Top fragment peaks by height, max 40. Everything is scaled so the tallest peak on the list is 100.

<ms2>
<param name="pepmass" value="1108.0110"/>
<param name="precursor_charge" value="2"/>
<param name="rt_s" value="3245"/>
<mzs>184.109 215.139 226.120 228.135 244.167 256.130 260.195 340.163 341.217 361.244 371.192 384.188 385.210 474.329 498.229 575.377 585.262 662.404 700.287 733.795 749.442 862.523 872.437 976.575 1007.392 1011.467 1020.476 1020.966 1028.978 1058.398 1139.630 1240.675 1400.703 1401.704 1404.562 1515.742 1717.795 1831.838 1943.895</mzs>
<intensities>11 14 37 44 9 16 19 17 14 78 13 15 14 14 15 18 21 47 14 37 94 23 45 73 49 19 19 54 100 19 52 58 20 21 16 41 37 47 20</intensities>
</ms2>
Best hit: [+57.0215]-TPQNSDDC[+57.0215]TYNLSSTLTLK
Assignment confidence: 80%
Not ruled out: something unlisted (20%)
Fragment matches: y2 at 260.195, y3 at 361.244, y4 at 474.329, y5 at 575.377, y6 at 662.404, y7 at 749.442, y8 at 862.523, y9 at 976.575, y10 at 1139.630, y11 at 1240.675, y12 at 1400.703, y13 at 1515.742, y15 at 1717.795, y16 at 1831.838, y18(2+) at 1028.978, b2 at 256.130, b3 at 384.188, b4 at 498.229, b5 at 585.262, b6 at 700.287, y18-NH3(2+) at 1020.476, b9-H2O at 1058.398, a2 at 228.135, internal TL at 215.139, internal PQ at 226.120, internal PQN at 340.163, y12 iso1 at 1401.704

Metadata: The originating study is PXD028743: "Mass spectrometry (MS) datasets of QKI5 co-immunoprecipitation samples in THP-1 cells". Organism of origin: Homo sapiens. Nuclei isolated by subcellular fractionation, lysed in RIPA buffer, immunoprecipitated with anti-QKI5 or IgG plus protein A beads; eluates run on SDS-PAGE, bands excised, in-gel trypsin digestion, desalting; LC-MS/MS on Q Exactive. The sample: strain: THP-1; material: nuclear lysate; treatment: IgG control immunoprecipitation. Protease for the digest: trypsin. Spectra were acquired by HCD fragmentation; the instrument was Q Exactive.